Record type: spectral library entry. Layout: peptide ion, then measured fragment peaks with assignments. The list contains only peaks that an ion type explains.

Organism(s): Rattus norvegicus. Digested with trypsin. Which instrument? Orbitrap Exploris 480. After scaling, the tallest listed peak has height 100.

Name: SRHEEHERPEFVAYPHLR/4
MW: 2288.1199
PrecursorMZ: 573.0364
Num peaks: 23
120.0808 9 Imm-F
136.0757 76 Imm-Y
171.1128 5 internal VA
175.1189 15 y1
235.1194 7 internal PH
244.1409 3 b2
288.2028 8 y2
425.2618 21 y3
510.2392 4 b4
522.3145 100 y4
639.2844 4 b5
685.3785 16 y5
756.4161 15 y6
1145.0687 4 parent++
1287.5813 26 b10
1406.6556 16 a11
1434.6501 43 b11
1505.7222 16 a12
1533.7202 30 b12
1576.7611 24 a13
1604.7557 50 b13
1739.8251 10 a14
1767.8071 11 b14
Confidence: 0.99

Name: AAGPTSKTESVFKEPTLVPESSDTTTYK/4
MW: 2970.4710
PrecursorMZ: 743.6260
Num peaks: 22
120.0808 54 Imm-F
129.1022 40 y1-H2O
136.0757 13 Imm-Y
143.0815 4 b2
147.1128 14 y1
226.1184 6 internal AGP
310.1758 4 y2
312.1917 7 internal PTL
613.3231 9 b7
728.3434 4 y6
815.3735 7 y7
902.4093 30 y8
930.4518 5 b10
1029.5269 11 b11
1031.4498 18 y9
1128.5051 100 y10
1176.5988 9 b12
1433.7217 7 b14
1631.8298 9 b16
1716.9175 7 a17
1744.9126 16 b17
1843.9803 6 b18
Confidence: 0.99

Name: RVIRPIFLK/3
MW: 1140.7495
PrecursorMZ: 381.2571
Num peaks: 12
120.0807 100 b2-NH3++
129.1022 91 y1-H2O
130.0862 60 y1-NH3
147.1128 53 y1
260.1968 11 y2
525.3615 8 b4
707.5032 22 a6
735.4982 32 b6
854.5718 83 a7
882.5672 65 b7
967.6561 68 a8
995.6509 27 b8
Confidence: 0.95

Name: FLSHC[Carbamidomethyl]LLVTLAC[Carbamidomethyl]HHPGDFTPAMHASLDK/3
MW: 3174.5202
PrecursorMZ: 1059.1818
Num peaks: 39
120.0808 17 Imm-F
129.1022 24 y1-H2O
133.0432 7 Imm-C(cam)
197.1034 9 internal SH-CO
225.0981 20 internal SH
233.1649 15 a2
261.1602 9 b2
298.0966 9 internal HC[Carbamidomethyl]
385.1284 9 internal SHC[Carbamidomethyl]
457.2558 13 a4
462.2554 20 y4
485.2507 13 b4
498.2133 8 internal LSHC[Carbamidomethyl]
533.2930 18 y5
617.2894 6 a5
645.2809 21 b5
670.3521 16 y6
758.3649 22 b6
801.3978 8 y7
871.4514 20 b7
943.4489 12 y25+++
969.4839 24 y9
1053.1840 6 parent-H2O+++
1053.5121 20 b18++
1070.5248 8 y10
1217.5986 15 y11
1389.6494 9 y13
1415.7108 11 b12
1486.6990 100 y14
1524.7860 9 a13
1552.7742 21 b13
1623.7593 17 y15
1661.8429 22 a14
1689.8341 24 b14
2206.0137 14 y20
2305.0872 12 y21
2418.1709 15 y22
2531.2517 12 y23
2691.2844 20 y24
Confidence: 0.99